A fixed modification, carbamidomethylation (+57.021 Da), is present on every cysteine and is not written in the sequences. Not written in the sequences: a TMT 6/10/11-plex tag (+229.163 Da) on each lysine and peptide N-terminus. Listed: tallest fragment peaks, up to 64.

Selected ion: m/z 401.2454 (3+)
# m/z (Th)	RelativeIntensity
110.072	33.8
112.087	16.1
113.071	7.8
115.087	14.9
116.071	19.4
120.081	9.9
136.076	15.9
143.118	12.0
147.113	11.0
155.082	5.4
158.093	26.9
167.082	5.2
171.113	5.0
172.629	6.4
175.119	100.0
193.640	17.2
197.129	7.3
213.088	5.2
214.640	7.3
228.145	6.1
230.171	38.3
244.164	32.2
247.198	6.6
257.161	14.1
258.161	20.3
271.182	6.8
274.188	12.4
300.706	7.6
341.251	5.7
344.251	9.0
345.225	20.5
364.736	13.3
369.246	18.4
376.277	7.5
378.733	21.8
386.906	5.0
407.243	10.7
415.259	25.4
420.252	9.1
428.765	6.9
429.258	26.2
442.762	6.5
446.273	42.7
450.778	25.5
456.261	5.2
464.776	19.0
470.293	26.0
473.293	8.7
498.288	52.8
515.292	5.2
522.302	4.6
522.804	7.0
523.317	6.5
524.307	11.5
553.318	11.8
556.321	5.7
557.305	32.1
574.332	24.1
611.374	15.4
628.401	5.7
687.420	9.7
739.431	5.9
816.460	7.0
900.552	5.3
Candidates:
  REIQGTLR [75%]
Labelled peaks:
  112.087 imm R-NH3
  158.093 y1-NH3
  175.119 y1
  193.640 b1^2+
  230.171 intact tag
  258.161 b2^2+
  378.733 b4^2+
  407.243 b5^2+
  446.273 y4
  498.288 b2-NH3
  556.321 y5-H2O
  557.305 y5-NH3
  574.332 y5
  611.374 b3-NH3
  628.401 b3
  687.420 y6
  739.431 b4-NH3
  816.460 y7

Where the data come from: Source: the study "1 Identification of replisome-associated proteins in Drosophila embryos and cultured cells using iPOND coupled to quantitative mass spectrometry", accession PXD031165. The sample derives from Drosophila melanogaster. Sample details: extract: iPOND streptavidin pull-down of EdU-labelled nascent chromatin; multiplexed conditions: EdU pulse and thymidine chase replicates. The enzyme used for digestion was trypsin. Frag. method: HCD.